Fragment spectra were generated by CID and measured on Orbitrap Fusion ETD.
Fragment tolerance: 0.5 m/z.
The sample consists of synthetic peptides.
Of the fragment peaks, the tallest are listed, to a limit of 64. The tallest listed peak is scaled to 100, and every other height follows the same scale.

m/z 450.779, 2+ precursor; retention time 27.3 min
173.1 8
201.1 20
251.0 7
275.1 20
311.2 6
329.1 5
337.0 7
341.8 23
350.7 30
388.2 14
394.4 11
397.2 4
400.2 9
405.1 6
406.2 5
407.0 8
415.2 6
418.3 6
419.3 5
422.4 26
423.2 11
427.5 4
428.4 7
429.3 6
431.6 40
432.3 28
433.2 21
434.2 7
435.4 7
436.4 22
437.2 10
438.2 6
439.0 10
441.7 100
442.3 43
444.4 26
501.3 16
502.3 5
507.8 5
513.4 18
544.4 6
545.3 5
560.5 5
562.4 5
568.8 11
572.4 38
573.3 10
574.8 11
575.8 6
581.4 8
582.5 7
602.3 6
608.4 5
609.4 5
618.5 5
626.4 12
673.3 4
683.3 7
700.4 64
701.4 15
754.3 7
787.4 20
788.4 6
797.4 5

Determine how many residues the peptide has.
It has 9 residues.

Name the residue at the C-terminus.
That is lysine (K).

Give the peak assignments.
m/z 173.1: a2
m/z 201.1: b2
m/z 275.1: y3
m/z 311.2: b3-H2O
m/z 329.1: b3
m/z 350.7: y7 2+
m/z 388.2: y4
m/z 394.4: y8 2+
m/z 400.2: b4
m/z 441.7: precursor-H2O 2+
m/z 501.3: y5
m/z 502.3: y5 iso1
m/z 572.4: y6
m/z 573.3: y6 iso1
m/z 608.4: b6-H2O
m/z 609.4: b6-NH3
m/z 626.4: b6
m/z 700.4: y7
m/z 701.4: y7 iso1
m/z 754.3: b8
m/z 787.4: y8
m/z 788.4: y8 iso1

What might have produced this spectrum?
LSQALLGAK
Certainty: firm, 99%

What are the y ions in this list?
y3, y4, y5, y6, y7 and y8.

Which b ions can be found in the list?
b2, b3, b4, b6 and b8.